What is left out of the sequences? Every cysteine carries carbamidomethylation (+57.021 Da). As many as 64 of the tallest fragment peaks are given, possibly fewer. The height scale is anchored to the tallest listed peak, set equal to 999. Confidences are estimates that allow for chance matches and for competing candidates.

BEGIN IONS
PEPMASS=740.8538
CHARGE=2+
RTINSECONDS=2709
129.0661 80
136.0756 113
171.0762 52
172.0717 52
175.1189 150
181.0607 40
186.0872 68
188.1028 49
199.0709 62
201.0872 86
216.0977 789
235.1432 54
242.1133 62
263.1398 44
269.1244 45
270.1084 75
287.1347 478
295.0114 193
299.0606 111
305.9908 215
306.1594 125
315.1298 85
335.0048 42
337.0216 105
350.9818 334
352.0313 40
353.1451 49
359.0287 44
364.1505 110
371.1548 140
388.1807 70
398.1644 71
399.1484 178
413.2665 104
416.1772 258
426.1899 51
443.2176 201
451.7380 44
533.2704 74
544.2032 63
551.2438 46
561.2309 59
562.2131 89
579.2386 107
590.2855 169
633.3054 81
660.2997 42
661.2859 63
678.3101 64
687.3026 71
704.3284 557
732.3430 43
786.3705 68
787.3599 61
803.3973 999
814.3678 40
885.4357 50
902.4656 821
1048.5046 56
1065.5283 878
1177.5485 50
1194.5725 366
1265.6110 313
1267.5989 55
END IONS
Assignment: TNAEYVVNFHMR
Chance of being right: 0.99
PTMs: none
Elemental formula: C65H97N19O19S
Intensity explained: 81%
Backbone bonds with an ion: 10 of 11
Protein: DET1 homolog (DET1, Q7L5Y6)
Position in protein: 535-546
Observed mass: 1479.693 Da
Order taken from the database: T1-N2
Ion assignments:
- 136.0756: Y immonium
- 175.1189: y1
- 186.0872: int NA
- 188.1028: a2
- 199.0709: b2-NH3
- 201.0872: int AE
- 216.0977: b2
- 235.1432: int YV-CO
- 263.1398: int YV
- 269.1244: b3-H2O
- 270.1084: b3-NH3
- 287.1347: b3
- 306.1594: y2
- 315.1298: int NAE
- 364.1505: int AEY
- 388.1807: a4
- 398.1644: b4-H2O
- 399.1484: b4-NH3
- 416.1772: b4
- 426.1899: y3-NH3
- 443.2176: y3
- 451.7380: y7++
- 533.2704: y8++
- 551.2438: a5
- 561.2309: b5-H2O
- 562.2131: b5-NH3
- 579.2386: b5
- 590.2855: y4
- 633.3054: y10++
- 660.2997: b6-H2O
- 661.2859: b6-NH3
- 678.3101: b6
- 687.3026: y5-NH3
- 704.3284: y5
- 732.3430: p-NH3++
- 786.3705: y6-NH3
- 803.3973: y6
- 885.4357: y7-NH3
- 902.4656: y7
- 1048.5046: y8-NH3
- 1065.5283: y8
- 1177.5485: y9-NH3
- 1194.5725: y9
- 1265.6110: y10

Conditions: This one is from Homo sapiens. Enzymatic digestion was performed using trypsin. Which fragmentation method? HCD.